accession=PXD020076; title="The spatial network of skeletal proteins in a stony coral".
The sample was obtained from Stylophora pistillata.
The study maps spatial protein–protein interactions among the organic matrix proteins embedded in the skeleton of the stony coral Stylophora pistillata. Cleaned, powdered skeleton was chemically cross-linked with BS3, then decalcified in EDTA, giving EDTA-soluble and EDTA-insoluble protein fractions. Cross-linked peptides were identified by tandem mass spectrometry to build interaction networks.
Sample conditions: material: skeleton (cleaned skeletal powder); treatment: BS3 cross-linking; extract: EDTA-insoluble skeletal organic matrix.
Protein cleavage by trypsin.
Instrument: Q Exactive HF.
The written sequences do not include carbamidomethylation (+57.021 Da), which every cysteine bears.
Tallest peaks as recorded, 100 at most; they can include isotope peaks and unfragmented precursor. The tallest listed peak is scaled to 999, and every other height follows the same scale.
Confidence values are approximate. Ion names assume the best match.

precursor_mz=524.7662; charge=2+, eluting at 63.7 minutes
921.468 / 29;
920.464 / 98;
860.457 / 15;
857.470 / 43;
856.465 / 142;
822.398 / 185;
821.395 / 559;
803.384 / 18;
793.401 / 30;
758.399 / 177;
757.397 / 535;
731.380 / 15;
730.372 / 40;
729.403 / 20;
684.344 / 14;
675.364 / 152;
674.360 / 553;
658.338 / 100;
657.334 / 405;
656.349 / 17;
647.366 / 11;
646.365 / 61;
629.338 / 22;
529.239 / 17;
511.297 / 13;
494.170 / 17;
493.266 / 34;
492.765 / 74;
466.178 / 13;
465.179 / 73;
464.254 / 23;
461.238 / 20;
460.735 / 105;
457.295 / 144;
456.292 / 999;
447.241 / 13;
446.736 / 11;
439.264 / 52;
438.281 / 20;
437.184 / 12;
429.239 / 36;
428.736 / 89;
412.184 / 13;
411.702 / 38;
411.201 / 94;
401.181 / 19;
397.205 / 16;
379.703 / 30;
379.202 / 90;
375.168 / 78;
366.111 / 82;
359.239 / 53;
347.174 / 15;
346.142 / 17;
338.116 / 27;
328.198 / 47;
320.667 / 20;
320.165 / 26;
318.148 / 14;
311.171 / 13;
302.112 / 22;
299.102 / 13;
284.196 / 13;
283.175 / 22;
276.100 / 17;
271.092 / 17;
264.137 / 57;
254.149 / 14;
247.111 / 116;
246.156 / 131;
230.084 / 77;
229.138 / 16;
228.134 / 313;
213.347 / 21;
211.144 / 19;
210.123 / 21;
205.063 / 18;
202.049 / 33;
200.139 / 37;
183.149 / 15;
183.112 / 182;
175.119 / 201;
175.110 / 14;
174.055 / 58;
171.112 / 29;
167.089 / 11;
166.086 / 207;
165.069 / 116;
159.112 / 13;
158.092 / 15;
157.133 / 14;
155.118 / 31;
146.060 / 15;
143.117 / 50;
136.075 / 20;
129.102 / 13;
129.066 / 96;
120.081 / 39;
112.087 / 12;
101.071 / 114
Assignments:
175.119 y1+ +R
246.156 y2+ +A
359.239 y3+ +L
456.292 y4+ +P
674.360 y5+ +W[Dioxidation]
821.395 y6+ +M[Oxidation]
411.201 y6++
920.464 y7+ +V
460.735 y7++
129.066 b2+ +GA
228.134 b3+ +V
375.168 b4+ +M[Oxidation]
158.092 y1-NH3+
438.281 y4-H2O+
439.264 y4-NH3+
657.334 y5-NH3+
757.397 y6-CH4SO+
379.202 y6-CH4SO++
856.465 y7-CH4SO+
428.736 y7-CH4SO++
210.123 b3-H2O+
311.171 b4-CH4SO+
529.239 b5-CH4SO+
101.071 a2+
200.139 a3+
347.174 a4+
492.765 precursor-CH4SO++
143.117 internal-AV-CO
171.112 internal-AV
183.149 internal-PL-CO
211.144 internal-PL
247.111 internal-VM[Oxidation]
318.148 internal-AVM[Oxidation]
338.116 internal-M[Oxidation]W[Dioxidation]-CO
366.111 internal-M[Oxidation]W[Dioxidation]
465.179 internal-VM[Oxidation]W[Dioxidation]
112.087 immonium R-NH3
229.138 b3+ isotope
379.703 y6-CH4SO++ isotope
411.702 y6++ isotope
429.239 y7-CH4SO++ isotope
457.295 y4+ isotope
461.238 y7++ isotope
466.178 internal-VM[Oxidation]W[Dioxidation] isotope
493.266 precursor-CH4SO++ isotope
658.338 y5-NH3+ isotope
675.364 y5+ isotope
758.399 y6-CH4SO+ isotope
822.398 y6+ isotope
857.470 y7-CH4SO+ isotope
921.468 y7+ isotope
First choice: GAVM[Oxidation]W[Dioxidation]PLAR, 0.90
Mods: oxidation on M4 and dioxidation on W5
Chemical formula: C46H73N13O13S
Calculated mass: 1047.5172 Da
Matched intensity: 80%
Backbone bonds with an ion: 7 of 8
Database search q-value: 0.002
Species: Stylophora pistillata
Neutral mass: 1047.518 Da
Residues the ladder does not order: G1-A2